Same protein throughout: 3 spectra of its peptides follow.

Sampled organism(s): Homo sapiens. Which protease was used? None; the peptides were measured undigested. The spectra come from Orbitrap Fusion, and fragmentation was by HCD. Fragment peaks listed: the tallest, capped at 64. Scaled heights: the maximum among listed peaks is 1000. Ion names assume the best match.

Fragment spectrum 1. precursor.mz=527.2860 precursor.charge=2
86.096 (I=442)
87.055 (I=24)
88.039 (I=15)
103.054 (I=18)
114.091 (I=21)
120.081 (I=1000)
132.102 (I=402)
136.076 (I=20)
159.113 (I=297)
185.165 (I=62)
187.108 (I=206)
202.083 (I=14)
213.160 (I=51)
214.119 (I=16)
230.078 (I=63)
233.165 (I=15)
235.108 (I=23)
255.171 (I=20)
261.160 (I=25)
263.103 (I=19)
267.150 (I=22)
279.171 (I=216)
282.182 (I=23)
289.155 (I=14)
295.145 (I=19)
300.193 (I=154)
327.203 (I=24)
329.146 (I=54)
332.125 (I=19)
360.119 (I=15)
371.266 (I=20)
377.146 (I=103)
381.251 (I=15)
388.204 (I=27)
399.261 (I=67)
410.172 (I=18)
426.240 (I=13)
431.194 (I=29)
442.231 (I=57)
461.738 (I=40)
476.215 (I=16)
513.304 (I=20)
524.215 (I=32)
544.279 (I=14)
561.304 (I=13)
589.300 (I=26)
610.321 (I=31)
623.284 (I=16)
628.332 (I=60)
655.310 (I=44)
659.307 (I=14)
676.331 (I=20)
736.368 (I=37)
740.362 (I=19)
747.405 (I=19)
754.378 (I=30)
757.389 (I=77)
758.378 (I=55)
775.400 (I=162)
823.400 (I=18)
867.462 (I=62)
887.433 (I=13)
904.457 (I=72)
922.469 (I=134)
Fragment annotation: 132.10 is y1 | 279.17 is y2 | 426.24 is y3 | 655.31 is y5 | 754.38 is y6 | 867.46 is y7 | 187.11 is b2 | 300.19 is b3 | 399.26 is b4 | 513.30 is b5 | 628.33 is b6 | 775.40 is b7 | 922.47 is b8 | 114.09 is y1-H2O | 261.16 is y2-H2O | 736.37 is y6-H2O | 282.18 is b3-H2O | 381.25 is b4-H2O | 610.32 is b6-H2O | 757.39 is b7-H2O | 758.38 is b7-NH3 | 904.46 is b8-H2O | 159.11 is a2 | 371.27 is a4 | 747.41 is a7 | 185.17 is internal-VL-CO | 202.08 is internal-ND-CO | 213.16 is internal-VL | 214.12 is internal-VN | 230.08 is internal-ND | 235.11 is internal-DF-CO | 263.10 is internal-DF | 267.15 is internal-FF-CO | 295.15 is internal-FF | 327.20 is internal-LVN | 329.15 is internal-VND | 377.15 is internal-NDF | 410.17 is internal-DFF | 442.23 is internal-LVND | 476.22 is internal-VNDF | 524.22 is internal-NDFF | 86.10 is immonium L/I | 87.06 is immonium N | 88.04 is immonium D | 120.08 is immonium F
Putative peptide: SVLVNDFFL - very high, 99%

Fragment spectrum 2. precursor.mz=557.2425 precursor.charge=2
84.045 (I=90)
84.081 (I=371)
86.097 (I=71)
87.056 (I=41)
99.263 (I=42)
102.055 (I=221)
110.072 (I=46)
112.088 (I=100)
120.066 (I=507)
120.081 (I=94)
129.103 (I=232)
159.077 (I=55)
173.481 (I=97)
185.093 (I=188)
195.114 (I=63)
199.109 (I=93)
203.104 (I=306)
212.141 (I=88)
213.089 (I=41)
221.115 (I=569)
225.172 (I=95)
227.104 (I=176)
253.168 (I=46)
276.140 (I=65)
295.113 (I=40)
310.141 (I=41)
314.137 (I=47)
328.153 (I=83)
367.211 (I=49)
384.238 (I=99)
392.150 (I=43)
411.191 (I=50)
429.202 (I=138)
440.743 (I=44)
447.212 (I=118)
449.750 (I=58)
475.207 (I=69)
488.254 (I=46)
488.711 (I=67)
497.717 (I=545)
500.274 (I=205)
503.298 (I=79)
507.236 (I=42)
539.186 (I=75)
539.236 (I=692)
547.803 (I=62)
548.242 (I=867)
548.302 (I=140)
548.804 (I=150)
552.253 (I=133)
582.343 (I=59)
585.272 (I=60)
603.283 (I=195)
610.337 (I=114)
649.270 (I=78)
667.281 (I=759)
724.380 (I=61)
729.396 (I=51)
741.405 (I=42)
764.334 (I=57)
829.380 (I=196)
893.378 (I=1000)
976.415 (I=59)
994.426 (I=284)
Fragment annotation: 120.07 is y1 | 221.12 is y2 | 447.21 is y4 | 276.14 is b2 | 552.25 is b4 | 667.28 is b5 | 764.33 is b6 | 893.38 is b7 | 994.43 is b8 | 497.72 is b8++ | 102.06 is y1-H2O | 203.10 is y2-H2O | 429.20 is y4-H2O | 212.14 is b2-CH4SO | 488.25 is b4-CH4SO | 603.28 is b5-CH4SO | 649.27 is b5-H2O | 829.38 is b7-CH4SO | 976.42 is b8-H2O | 488.71 is b8-H2O++ | 548.24 is p-H2O++ | 185.09 is internal-DP-CO | 199.11 is internal-PE-CO | 213.09 is internal-DP | 227.10 is internal-PE | 295.11 is internal-M[Oxidation]F | 310.14 is internal-PET-H2O | 328.15 is internal-PET | 392.15 is internal-FED | 539.19 is internal-M[Oxidation]FED | 84.05 is immonium E-H2O | 84.08 is immonium K-NH3 | 120.08 is immonium F
Putative peptide: KM[Oxidation]FEDPETT - very high, 99%
Probably co-isolated: RLNPENRTL, charge 2, m/z 556.81; its peaks: 384.24 is b3 | 503.30 is y4 | 610.34 is b5 | 724.38 is b6 | 729.40 is y6

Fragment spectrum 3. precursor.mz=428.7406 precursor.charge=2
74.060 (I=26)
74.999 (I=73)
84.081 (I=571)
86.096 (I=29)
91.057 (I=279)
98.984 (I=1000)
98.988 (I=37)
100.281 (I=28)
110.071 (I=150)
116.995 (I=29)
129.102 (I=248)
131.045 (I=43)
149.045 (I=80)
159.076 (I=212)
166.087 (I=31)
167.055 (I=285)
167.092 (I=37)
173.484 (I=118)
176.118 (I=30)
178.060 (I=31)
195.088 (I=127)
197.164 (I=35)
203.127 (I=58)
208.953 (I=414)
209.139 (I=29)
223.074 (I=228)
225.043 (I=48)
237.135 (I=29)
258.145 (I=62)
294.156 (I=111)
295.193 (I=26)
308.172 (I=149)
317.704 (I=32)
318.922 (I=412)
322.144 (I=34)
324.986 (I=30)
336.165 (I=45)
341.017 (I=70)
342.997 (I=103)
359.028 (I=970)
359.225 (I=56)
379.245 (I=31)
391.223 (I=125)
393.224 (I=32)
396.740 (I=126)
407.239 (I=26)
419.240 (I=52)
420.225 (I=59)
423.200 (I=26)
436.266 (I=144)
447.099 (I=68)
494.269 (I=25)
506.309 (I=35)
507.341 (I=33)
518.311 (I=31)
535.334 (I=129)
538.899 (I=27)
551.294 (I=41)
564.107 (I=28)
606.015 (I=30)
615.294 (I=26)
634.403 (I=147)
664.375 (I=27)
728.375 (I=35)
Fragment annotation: 223.07 is y2 | 322.14 is y3 | 615.29 is y6 | 728.38 is y7 | 436.27 is b4 | 535.33 is b5 | 634.40 is b6 | 317.70 is b6++ | 391.22 is b7++ | 159.08 is y2-CH4SO | 258.15 is y3-CH4SO | 494.27 is y5-CH4SO | 551.29 is y6-CH4SO | 664.38 is y7-CH4SO | 419.24 is b4-NH3 | 518.31 is b5-NH3 | 507.34 is a5 | 396.74 is p-CH4SO++ | 420.23 is p-NH3++ | 84.08 is immonium K-NH3 | 86.10 is immonium L/I | 110.07 is immonium H
Putative peptide: KLGHVVM[Oxidation]G - very high, 98%

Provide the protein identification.
Eukaryotic translation initiation factor 3 subunit E (EIF3E, P60228).

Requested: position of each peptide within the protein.
KMFEDPETT (93-101), SVLVNDFFL (317-325), KLGHVVMG (387-394).

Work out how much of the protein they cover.
26 out of 445 residues (6%).